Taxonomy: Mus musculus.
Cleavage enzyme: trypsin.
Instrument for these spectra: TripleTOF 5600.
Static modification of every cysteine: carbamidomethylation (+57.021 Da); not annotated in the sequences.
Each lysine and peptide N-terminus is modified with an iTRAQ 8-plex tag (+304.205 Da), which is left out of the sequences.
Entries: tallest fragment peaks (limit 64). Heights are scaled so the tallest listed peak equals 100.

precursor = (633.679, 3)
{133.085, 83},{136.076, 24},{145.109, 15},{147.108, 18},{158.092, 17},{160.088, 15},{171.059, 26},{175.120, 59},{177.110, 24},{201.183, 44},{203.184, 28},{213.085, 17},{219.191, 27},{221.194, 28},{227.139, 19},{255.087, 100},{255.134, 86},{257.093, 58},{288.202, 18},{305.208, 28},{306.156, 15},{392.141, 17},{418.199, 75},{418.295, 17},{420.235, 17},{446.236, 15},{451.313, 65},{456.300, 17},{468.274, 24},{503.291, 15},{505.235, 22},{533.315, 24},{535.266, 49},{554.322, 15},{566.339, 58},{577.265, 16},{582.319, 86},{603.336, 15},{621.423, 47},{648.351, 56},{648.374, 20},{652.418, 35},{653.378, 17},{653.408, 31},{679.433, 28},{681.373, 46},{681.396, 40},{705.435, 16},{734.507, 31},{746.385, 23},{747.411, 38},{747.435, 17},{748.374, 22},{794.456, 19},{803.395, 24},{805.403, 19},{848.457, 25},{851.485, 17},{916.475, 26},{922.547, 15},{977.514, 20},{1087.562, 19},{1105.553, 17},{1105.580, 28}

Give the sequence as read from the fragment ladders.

Taking the precursor at m/z 633.679 with its charge of 3+, we get a neutral mass of 1898.015 Da.

From the C-terminus, the y series, with water plus one proton (19.018) as its origin:
y1 175.120: +156.102 = R
y2 306.156: +131.036 = M
y4 535.266: +229.110 = a gap consistent with Q + T
y5 648.351: +113.085 = L/I
y6 747.411: +99.060 = V
y7 848.457: +101.046 = T
y8 977.514: +129.057 = E
y? 1105.580: +128.066 = a gap consistent with Q, or A + G
Step from the last y ion to MH+: 793.44 = a gap (residues unknown)

b series read N-terminus first; origin at a proton (1.007):
b1 468.274: +467.267 = Y with the terminal +304.21
b2 582.319: +114.045 = N
b3 681.396: +99.077 = V
b5 851.485: +170.089 = a gap consistent with A + V, or G + L/I

b 681.396 plus y 1105.580 differs from the neutral mass plus two protons by 113.05 = L/I
b 851.485 plus y 1105.580 differs from the neutral mass plus two protons by 57.04 = G
b 851.485 plus y 977.514 differs from the neutral mass plus two protons by 71.03 = A

So far the sequence reads YNVLGAETVL<229.110>MR, with masses in place of the unread parts. L stands for leucine or isoleucine, which have the same mass.

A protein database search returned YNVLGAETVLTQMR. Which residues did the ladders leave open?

229.110 = TQ (calculated 229.106)
Calculated mass 1898.024 Da; observed 1898.015 Da.

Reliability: 0.99
Peak assignments: imm(Y) (136.08) | y1-NH3 (158.09) | y1 (175.12) | y2 (306.16) | b1 (468.27) | y4 (535.27) | a2 (554.32) | b2 (582.32) | y5 (648.35) | b3 (681.40) | y6 (747.41) | b4 (794.46) | y7 (848.46) | b5 (851.49) | b6 (922.55) | y8 (977.51) | y10-H2O (1087.56) | y10 (1105.58)